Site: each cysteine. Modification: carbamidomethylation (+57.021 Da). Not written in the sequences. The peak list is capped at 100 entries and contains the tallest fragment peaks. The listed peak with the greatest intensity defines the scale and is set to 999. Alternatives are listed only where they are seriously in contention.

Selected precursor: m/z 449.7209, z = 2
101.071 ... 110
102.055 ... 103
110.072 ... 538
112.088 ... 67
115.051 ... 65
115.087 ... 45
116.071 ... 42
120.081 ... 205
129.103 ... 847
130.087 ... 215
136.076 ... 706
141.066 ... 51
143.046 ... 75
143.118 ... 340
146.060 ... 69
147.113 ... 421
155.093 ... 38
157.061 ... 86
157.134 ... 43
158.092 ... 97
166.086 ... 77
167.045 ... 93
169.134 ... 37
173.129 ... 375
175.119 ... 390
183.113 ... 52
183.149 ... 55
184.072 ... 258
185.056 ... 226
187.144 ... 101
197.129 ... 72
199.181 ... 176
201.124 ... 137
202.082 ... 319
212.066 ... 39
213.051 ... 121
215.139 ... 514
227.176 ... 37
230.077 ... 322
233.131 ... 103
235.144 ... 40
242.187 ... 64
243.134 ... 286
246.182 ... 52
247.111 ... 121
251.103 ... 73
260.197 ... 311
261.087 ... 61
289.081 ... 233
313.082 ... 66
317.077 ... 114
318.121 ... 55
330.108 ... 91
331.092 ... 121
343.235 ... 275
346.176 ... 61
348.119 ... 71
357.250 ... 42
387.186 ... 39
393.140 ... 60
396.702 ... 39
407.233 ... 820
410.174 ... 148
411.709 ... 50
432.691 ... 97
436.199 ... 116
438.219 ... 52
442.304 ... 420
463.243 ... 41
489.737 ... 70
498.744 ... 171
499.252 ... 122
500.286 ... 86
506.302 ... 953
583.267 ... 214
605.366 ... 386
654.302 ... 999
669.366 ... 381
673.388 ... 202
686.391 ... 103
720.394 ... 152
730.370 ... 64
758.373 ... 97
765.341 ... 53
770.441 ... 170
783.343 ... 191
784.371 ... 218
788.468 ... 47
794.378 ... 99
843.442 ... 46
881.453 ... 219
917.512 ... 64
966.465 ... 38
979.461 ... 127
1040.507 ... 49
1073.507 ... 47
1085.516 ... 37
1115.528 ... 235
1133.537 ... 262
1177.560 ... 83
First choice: NDYVM[Oxidation]LK [0.99]
Precursor error: +0.7 ppm; Cleavages seen: 5 of 6; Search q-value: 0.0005; Stretches of unproven order: N1-D2
Ions assigned: {"147.113": "y1", "260.197": "y2", "407.233": "y3", "506.302": "y4", "669.366": "y5", "230.077": "b2", "393.140": "b3", "129.103": "y1-H2O", "130.087": "y1-NH3", "242.187": "y2-H2O", "343.235": "y3-CH4SO", "442.304": "y4-CH4SO", "605.366": "y5-CH4SO", "720.394": "y6-CH4SO", "212.066": "b2-H2O", "213.051": "b2-NH3", "202.082": "a2", "410.174": "int YVM[Oxidation]", "136.076": "immonium Y"}

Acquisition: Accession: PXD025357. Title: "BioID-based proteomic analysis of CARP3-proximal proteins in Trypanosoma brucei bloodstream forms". The sample comes from Trypanosoma brucei. Conditions of this sample: material: cells; time: bloodstream form. The peptides come from proteins digested with trypsin. Instrument = Q Exactive. Peaks come from MaxQuant's processed lists, in which most multiply charged fragments are given as 1+.